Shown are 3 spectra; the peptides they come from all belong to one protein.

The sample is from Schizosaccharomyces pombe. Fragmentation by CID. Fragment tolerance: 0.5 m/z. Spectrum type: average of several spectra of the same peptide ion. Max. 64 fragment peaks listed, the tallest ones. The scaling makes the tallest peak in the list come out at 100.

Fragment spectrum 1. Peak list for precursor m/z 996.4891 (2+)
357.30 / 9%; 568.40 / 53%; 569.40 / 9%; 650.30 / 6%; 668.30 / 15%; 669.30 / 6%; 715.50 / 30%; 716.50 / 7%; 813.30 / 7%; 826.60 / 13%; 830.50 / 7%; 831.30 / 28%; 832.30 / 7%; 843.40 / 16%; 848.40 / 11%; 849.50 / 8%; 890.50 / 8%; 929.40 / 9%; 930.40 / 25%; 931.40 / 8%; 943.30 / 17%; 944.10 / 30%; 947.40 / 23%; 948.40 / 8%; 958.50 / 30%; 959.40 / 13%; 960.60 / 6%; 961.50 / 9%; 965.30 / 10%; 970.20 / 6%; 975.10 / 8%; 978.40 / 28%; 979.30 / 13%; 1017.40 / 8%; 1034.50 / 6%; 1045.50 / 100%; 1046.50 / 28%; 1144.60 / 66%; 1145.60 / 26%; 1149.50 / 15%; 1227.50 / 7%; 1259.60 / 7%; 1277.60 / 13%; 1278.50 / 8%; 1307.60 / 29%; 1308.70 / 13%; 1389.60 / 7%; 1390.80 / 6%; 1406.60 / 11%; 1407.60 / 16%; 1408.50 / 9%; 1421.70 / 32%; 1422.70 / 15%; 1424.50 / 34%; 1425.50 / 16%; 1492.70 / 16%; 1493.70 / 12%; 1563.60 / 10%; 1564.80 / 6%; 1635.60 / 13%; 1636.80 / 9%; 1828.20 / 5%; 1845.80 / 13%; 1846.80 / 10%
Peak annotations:
- 1045.50: y9
- 1144.60: y10
- 568.40: y5
- 1424.50: b13
- 1421.70: y12
- 715.50: y6
- 958.50: y8
- 1307.60: y11
- 1046.50: y9 isotope
- 831.30: b8-NH3
- 1145.60: y10 isotope
- 930.40: b9-NH3
- 947.40: b9
- 843.40: y7
- 1425.50: b13 isotope
- 1492.70: y13
- 1407.60: b13-NH3
- 668.30: b7-NH3
- 1149.50: b11
- 1422.70: y12 isotope
- 1308.70: y11 isotope
- 1635.60: b15
- 1845.80: b17
- 1277.60: b12
- 959.40: y8 isotope
- 1493.70: y13 isotope
- 1406.60: b13-H2O
- 848.40: b8
- 1846.80: b17 isotope
- 569.40: y5 isotope
- 1408.50: b13-NH3 isotope
- 929.40: b9-H2O
- 357.30: y3
- 931.40: b9-NH3 isotope
- 1017.40: b10-NH3
- 948.40: b9 isotope
- 1278.50: b12 isotope
- 832.30: b8-NH3 isotope
- 716.50: y6 isotope
- 1259.60: b12-H2O
- 830.50: b8-H2O
- 669.30: b7-NH3 isotope
- 1034.50: b10
Possible sequences:
  LGEEAANYVSDQFPNPIK, 99%

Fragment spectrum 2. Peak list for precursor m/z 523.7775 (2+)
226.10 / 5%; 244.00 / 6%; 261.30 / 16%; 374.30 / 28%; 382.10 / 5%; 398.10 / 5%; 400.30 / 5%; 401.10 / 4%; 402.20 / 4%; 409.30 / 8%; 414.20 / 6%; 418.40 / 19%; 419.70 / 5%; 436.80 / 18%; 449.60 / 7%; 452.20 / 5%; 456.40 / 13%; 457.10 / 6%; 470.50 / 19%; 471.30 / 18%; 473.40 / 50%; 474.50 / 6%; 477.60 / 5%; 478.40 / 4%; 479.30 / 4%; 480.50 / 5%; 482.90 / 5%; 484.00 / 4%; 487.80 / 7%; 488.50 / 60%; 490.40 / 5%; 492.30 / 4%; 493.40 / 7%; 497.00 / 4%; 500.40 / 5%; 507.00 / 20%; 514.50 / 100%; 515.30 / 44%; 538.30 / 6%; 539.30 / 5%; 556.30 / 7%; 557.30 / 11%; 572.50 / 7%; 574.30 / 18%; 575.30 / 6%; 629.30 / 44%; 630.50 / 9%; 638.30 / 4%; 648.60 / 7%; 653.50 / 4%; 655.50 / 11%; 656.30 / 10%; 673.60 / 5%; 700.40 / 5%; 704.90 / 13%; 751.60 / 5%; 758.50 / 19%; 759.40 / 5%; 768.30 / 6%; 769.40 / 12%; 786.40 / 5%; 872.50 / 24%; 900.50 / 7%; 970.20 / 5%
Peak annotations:
- 514.50: precursor-H2O++
- 473.40: y4
- 629.30: y6
- 374.30: y3
- 872.50: y8
- 758.50: y7
- 418.40: b4
- 574.30: b6
- 436.80: y8++
- 261.30: y2
- 456.40: y4-NH3
- 769.40: b8-NH3
- 557.30: b6-NH3
- 556.30: b6-H2O
- 572.50: y5
- 900.50: b9
- 575.30: b6 isotope
- 474.50: y4 isotope
- 759.40: y7 isotope
- 400.30: b4-H2O
- 786.40: b8
Possible sequences:
  SSNEGVVLNK, 99%

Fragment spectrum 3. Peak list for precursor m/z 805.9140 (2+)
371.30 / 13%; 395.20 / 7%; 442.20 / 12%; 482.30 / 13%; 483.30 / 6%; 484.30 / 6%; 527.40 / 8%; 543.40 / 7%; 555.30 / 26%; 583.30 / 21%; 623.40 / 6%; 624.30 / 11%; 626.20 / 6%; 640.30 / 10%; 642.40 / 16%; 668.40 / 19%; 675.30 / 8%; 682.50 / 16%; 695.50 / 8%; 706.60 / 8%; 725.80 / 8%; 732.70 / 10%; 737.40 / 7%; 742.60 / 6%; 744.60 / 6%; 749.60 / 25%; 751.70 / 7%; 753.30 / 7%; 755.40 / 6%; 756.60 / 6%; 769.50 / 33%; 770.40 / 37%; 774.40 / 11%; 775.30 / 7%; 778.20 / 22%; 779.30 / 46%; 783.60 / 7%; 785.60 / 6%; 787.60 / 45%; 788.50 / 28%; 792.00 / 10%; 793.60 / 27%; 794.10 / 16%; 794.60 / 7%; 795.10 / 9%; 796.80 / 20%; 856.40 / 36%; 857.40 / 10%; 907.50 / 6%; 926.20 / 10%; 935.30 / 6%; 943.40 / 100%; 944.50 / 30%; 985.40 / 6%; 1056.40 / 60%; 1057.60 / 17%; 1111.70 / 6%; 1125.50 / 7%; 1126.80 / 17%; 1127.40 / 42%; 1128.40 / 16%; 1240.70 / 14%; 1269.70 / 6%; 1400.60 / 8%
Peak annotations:
- 943.40: y9
- 1056.40: y10
- 1127.40: y11
- 856.40: y8
- 769.50: y7
- 944.50: y9 isotope
- 555.30: b5
- 749.60: y14++
- 583.30: y5
- 796.80: precursor-H2O++
- 668.40: b6
- 1057.60: y10 isotope
- 682.50: y6
- 1128.40: y11 isotope
- 1240.70: y12
- 482.30: y4
- 371.30: b3
- 857.40: y8 isotope
- 527.40: a5
- 1400.60: y13
- 395.20: y3
- 737.40: b7-H2O
- 755.40: b7
- 1111.70: b11-H2O
- 484.30: b4
Possible sequences:
  LPC[Carbamidomethyl]LAISSSVTSYGR, 99%

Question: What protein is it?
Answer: DNA polymerase delta catalytic subunit (pol3, P30316).

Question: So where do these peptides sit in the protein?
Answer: SSNEGVVLNK (5-14), LPCLAISSSVTSYGR (697-711), LGEEAANYVSDQFPNPIK (760-777).

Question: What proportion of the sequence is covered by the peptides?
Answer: Together they cover 43 out of 1086 residues (4%).